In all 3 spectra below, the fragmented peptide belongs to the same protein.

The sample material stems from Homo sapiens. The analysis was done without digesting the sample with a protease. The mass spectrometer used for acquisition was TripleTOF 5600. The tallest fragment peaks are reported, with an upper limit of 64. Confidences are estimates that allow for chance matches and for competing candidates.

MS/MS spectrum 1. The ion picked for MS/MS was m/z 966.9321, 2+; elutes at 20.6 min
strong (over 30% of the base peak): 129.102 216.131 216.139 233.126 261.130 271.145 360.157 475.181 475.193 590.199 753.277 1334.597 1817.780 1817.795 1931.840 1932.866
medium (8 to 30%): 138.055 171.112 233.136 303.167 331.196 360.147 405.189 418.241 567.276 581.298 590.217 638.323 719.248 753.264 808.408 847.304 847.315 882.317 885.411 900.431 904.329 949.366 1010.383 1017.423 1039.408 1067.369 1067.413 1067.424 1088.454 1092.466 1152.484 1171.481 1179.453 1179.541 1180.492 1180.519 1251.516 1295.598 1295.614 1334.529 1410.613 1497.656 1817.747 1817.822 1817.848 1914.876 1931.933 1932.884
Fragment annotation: y3 +KSP at 331.196, y5 +YS at 581.298, y12 at 1295.614, y13 +D at 1410.613, y16++ +PFD at 885.411, b6 at 753.277, b7 +E at 882.317, b8 +Q at 1010.383, b9 +G at 1067.413, b10 +L at 1180.492, b11 +A at 1251.516, b16 at 1817.780, b12-H2O at 1334.529, a2 at 233.126, a9 at 1039.408, a10 at 1152.484, p at 1932.866
Peptide: YPFDDDEQGLATYSKSP (99%)

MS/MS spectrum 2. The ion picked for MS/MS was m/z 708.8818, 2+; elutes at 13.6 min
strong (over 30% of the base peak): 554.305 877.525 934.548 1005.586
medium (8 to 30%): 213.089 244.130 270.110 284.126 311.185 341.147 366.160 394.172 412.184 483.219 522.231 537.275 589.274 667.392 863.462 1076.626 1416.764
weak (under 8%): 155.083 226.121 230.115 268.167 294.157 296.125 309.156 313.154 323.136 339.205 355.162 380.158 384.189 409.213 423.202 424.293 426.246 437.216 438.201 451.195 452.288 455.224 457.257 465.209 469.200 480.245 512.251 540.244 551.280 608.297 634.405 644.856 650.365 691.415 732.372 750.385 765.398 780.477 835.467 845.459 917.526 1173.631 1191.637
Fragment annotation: y2 +PQ at 244.130, y4 +GR at 457.257, y5 +P at 554.305, y6 +L at 667.392, y7 +L at 780.477, y8 +P at 877.525, y9 +G at 934.548, y10 +A at 1005.586, y11 +A at 1076.626, y12 +D at 1191.637, y13++ +P at 644.856, b3 +AGP at 226.121, b4 +D at 341.147, b5 +A at 412.184, b6 +A at 483.219, b7 +G at 540.244, b9 +PL at 750.385, b10 +L at 863.462, b13 +PGR at 1173.631, y5-NH3 at 537.275, y6-NH3 at 650.365, y9-NH3 at 917.526, b4-H2O at 323.136, b5-H2O at 394.172, b6-H2O at 465.209, b7-H2O at 522.231, b9-H2O at 732.372, b10-H2O at 845.459, a4 at 313.154, a5 at 384.189, a6 at 455.224, a7 at 512.251, a10 at 835.467, p at 1416.764, internal-GP at 155.083, internal-PD at 213.089, internal-GPL at 268.167, internal-GPD at 270.110, internal-PDA at 284.126, internal-PGR at 311.185, internal-AGPL at 339.205, internal-PDAA at 355.162, internal-PLLPGR at 634.405
Peptide: AGPDAAGPLLPGRPQ (99%)

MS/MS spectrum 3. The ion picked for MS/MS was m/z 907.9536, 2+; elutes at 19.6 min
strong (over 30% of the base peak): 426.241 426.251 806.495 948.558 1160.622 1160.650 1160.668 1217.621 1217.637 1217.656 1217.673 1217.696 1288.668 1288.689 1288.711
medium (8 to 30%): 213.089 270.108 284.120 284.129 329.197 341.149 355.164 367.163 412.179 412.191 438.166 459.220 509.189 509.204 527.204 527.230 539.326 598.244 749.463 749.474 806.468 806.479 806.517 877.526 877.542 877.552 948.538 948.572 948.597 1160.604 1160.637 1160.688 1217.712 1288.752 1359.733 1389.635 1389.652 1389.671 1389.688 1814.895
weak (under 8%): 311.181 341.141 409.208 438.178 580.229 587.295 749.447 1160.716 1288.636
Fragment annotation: y3 +GRP at 329.197, y4 +P at 426.241, y5 +L at 539.326, y7 +PL at 749.463, y8 +G at 806.495, y9 +A at 877.526, y10 +A at 948.558, y12 +PD at 1160.637, y13 +G at 1217.656, y14 +A at 1288.711, y15 +A at 1359.733, b4 at 341.149, b6 +DA at 527.204, b7 +A at 598.244, b16 at 1389.671, y3-H2O at 311.181, b5-H2O at 438.166, b6-H2O at 509.204, b7-H2O at 580.229, p at 1814.895, internal-GPD at 270.108, internal-AGPD at 341.141, internal-PDAAG at 412.179
Peptide: DAGPDAAGPDAAGPLLPGRP (99%)

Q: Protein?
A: Carboxypeptidase D (CPD, O75976).

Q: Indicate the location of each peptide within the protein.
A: DAGPDAAGPDAAGPLLPGRP (111-130), AGPDAAGPLLPGRPQ (117-131), YPFDDDEQGLATYSKSP (679-695).

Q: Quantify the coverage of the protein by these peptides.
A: The coverage comes to 38 of 1380 residues, or 3%.